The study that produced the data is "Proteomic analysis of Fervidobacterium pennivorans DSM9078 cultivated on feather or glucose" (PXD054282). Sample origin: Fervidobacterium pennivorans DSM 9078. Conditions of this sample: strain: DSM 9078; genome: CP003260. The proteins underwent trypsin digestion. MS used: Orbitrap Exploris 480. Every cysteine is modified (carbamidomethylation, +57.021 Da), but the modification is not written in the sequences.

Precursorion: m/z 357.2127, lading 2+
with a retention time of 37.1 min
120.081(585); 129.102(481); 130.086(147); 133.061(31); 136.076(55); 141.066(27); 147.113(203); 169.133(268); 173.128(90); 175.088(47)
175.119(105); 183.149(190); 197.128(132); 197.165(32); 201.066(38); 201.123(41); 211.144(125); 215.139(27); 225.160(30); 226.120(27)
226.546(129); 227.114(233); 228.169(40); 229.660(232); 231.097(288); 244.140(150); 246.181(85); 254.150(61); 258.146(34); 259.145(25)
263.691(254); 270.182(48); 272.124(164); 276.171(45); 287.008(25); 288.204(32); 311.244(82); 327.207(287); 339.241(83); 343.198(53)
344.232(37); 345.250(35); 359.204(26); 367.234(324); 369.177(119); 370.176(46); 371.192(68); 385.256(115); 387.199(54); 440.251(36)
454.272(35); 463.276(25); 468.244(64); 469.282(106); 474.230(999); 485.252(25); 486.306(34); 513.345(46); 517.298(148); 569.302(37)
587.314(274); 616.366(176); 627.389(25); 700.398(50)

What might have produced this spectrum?
PVGDVVK
Confidence in the match: almost certain
Other contenders: none found

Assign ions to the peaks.
129.102 -> y1-H2O, 130.086 -> y1-NH3, 147.113 -> y1, 169.133 -> a2, 197.128 -> b2, 228.169 -> y2-H2O, 246.181 -> y2, 254.150 -> b3, 345.250 -> y3, 369.177 -> b4, 440.251 -> a5, 468.244 -> b5, 517.298 -> y5, 616.366 -> y6